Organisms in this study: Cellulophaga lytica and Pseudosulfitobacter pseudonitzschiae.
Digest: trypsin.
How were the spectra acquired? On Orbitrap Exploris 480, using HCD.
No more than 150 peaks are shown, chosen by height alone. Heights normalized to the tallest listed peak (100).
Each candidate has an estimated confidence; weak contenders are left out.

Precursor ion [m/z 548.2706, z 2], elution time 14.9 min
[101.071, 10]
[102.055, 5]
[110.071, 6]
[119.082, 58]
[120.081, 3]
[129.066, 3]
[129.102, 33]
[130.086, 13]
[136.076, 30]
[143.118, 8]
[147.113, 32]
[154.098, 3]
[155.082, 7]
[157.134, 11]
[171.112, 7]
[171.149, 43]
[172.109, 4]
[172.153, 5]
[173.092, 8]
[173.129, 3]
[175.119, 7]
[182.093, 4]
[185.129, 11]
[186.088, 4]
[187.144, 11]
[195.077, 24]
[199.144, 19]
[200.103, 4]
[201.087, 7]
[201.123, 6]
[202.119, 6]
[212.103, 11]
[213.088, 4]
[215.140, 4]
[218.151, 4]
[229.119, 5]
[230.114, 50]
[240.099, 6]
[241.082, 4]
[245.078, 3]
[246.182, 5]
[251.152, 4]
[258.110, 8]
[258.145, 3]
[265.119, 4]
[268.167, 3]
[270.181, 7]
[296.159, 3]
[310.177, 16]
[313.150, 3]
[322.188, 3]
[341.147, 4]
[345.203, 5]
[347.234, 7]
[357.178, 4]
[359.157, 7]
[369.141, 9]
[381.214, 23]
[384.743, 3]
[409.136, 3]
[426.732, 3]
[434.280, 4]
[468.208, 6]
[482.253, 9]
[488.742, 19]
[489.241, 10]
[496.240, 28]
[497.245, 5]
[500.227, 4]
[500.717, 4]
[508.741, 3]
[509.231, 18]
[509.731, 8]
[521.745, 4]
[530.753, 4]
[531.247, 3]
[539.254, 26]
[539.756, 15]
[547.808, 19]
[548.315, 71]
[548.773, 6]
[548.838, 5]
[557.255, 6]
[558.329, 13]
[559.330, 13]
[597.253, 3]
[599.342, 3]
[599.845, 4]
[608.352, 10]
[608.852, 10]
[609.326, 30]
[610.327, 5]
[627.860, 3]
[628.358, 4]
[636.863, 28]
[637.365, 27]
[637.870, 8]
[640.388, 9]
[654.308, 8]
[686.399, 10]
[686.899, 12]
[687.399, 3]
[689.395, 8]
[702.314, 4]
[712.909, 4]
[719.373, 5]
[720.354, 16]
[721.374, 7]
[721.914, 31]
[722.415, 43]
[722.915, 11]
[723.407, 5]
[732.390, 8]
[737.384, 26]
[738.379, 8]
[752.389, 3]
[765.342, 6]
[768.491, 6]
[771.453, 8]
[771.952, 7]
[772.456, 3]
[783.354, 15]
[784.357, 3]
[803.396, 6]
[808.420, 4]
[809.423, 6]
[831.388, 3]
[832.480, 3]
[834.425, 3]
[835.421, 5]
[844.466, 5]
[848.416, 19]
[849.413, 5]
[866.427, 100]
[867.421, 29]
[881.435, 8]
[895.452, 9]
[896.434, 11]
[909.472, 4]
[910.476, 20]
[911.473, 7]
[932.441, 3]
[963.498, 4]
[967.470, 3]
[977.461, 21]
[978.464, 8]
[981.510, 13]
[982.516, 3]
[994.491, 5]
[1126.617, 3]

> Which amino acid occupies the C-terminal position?
K, lysine.

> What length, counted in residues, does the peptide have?
Its length is 9 residues.

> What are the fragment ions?
y1 = 147.11 | y2 = 310.18 | y3 = 381.21 | y4 = 496.24 | y5 = 609.33 | y6 = 737.38 | y7 = 866.43 | y8 = 994.49 | b2 = 230.11 | b3 = 359.16 | y1-18 = 129.10 | y1-17 = 130.09 | y5-18^2 = 296.16 | y6-18 = 719.37 | y6-17 = 720.35 | y7-18 = 848.42 | y8-17 = 977.46 | y8-18^2 = 488.74 | b2-18 = 212.10 | b2-17 = 213.09 | b3-18 = 341.15 | a2 = 202.12 | internal-QLD = 357.18 | imm. Q = 101.07 | imm. E = 102.06 | imm. Y = 136.08 | y8-18^2 isotope = 489.24 | y4 isotope = 497.25 | y5 isotope = 610.33 | y7-18 isotope = 849.41 | y8-17 isotope = 978.46

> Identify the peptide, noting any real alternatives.
TQEQLDAYK
Probability: 0.99

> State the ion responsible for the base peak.
It is y7 at m/z 866.427: the last 7 residues (EQLDAYK), charge 1+.

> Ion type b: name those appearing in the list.
b2 and b3.

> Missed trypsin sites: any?
No, none.